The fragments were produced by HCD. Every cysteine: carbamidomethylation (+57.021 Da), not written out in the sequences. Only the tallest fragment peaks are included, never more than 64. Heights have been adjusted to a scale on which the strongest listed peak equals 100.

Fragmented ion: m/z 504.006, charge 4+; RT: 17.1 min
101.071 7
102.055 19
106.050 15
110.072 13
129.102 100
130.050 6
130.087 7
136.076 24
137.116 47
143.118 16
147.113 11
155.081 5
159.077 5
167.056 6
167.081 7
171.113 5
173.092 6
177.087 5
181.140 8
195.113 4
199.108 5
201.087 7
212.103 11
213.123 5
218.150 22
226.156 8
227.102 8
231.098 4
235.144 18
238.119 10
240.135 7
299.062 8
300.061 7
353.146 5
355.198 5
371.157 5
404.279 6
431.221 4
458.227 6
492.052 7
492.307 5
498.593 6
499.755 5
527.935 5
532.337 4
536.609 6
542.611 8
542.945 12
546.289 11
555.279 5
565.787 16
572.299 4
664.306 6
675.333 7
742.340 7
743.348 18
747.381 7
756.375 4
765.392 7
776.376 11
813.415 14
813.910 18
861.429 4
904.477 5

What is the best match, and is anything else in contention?
KEEAPKAEPEKTEGAAEAK
Probability correct: 90%

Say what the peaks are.
imm(E)	102.055
y1-H2O	129.102
y1-NH3	130.087
y1	147.113
y2	218.150
b2-H2O	240.135
PEK internal	355.198
b4	458.227
precursor-NH3^4	499.755
y16^3	542.945
y6	546.289
b5	555.279
y11^2	565.787
y7	675.333
y8	776.376
y16^2	813.910
y9	904.477

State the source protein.
Brain acid soluble protein 1 (BASP1, P80723), residues 79 to 97.

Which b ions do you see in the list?
b4 and b5.

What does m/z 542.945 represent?
The peak at m/z 542.945 is the ion y16^3, which here means the last 16 residues (APKAEPEKTEGAAEAK), charge 3+.

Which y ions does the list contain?
y1, y2, y6, y7, y8, y9, y11 and y16.